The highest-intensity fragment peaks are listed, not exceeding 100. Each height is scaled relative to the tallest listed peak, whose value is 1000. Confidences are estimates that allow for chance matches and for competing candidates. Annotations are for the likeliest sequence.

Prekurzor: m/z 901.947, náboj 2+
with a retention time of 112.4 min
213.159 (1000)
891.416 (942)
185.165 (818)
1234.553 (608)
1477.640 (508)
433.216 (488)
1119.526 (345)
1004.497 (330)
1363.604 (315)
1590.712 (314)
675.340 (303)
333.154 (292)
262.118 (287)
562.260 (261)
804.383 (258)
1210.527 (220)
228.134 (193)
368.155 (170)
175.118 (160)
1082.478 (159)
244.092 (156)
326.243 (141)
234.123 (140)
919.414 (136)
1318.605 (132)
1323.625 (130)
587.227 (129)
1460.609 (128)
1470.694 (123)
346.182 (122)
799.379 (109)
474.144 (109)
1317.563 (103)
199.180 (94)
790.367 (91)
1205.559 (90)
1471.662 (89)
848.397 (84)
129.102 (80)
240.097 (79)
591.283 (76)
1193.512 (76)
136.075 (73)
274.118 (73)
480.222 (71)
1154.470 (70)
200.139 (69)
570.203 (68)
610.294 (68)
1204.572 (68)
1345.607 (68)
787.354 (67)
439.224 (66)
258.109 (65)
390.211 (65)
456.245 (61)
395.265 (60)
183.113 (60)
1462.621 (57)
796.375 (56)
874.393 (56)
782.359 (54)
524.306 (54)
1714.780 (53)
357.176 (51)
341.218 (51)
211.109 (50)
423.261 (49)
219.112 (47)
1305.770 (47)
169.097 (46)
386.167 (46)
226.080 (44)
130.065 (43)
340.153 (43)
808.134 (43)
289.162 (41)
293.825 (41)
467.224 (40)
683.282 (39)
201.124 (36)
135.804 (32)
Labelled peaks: 213.159: b2, 891.416: y8, 185.165: a2, 1234.553: y11, 1477.640: y13, 433.216: y4, 1119.526: y10, 1004.497: y9, 1363.604: y12, 1590.712: y14, 675.340: y6, 562.260: y5, 804.383: y7, 228.134: internal LN, 175.118: y1, 244.092: internal NE, 326.243: b3, 1460.609: y13-NH3, 346.182: y3, 799.379: b7, 474.144: internal NEDD, 200.139: internal LN-CO, 787.354: y7-NH3, 183.113: internal IS-H2O, 874.393: y8-NH3, 782.359: b7-NH3, 357.176: internal LNE, 341.218: internal LLN, 423.261: b4-NH3, 226.080: internal NE-H2O, 289.162: y2, 201.124: internal IS
Rank 1: VLLNEDDISELESGNR
P(correct): 0.90
Elemental formula: C74H123N21O31 | Neutral mass: 1801.879 Da | Order not shown by the fragments: V1-L2

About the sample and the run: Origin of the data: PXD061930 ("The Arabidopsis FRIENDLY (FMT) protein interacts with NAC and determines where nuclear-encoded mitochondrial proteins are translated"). The specimen is from Arabidopsis thaliana. Conditions of this sample: material: seedlings; time: 8 days growth, 6 h biotin labelling; medium: liquid medium; extract: streptavidin-purified biotinylated proteins, on-bead trypsin digest. The protease used was trypsin. The experiment used Q Exactive Plus as its mass spectrometer.